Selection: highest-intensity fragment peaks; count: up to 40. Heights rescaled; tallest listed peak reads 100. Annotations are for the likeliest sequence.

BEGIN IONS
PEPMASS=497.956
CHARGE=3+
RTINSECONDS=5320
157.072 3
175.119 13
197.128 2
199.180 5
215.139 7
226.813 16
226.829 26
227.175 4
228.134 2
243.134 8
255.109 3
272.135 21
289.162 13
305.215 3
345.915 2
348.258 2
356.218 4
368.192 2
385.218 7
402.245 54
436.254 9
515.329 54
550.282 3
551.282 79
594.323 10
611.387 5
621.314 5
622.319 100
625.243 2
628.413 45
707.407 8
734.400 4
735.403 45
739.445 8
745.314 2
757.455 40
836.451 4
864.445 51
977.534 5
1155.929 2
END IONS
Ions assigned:
mz,ion
175.12,y1
289.16,y2
402.25,y3
515.33,y4
628.41,y5
757.46,y6
436.25,b1
551.28,b2
622.32,b3
735.40,b4
864.45,b5
977.53,b6
272.14,y2-NH3
385.22,y3-NH3
611.39,y5-NH3
739.45,y6-H2O
594.32,a3
707.41,a4
836.45,a5
199.18,LL-CO internal
215.14,LE-CO internal
227.18,LL internal
228.13,IN internal
243.13,LE internal
356.22,LEL internal
305.22,whole tag
Suggested sequence: (tmtpro)-MDALELLINR
Estimated confidence: high, 99%
Mods: a TMTpro tag on the N-terminus; Formula: C59[13C]7H115N15[15N]2O19S; Share of listed intensity explained: 89%; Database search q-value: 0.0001; Neutral mass: 1490.846 Da; Order not shown by the fragments: none

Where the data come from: The digestion used trypsin. The mass spectrometer used for acquisition was Orbitrap Fusion Lumos.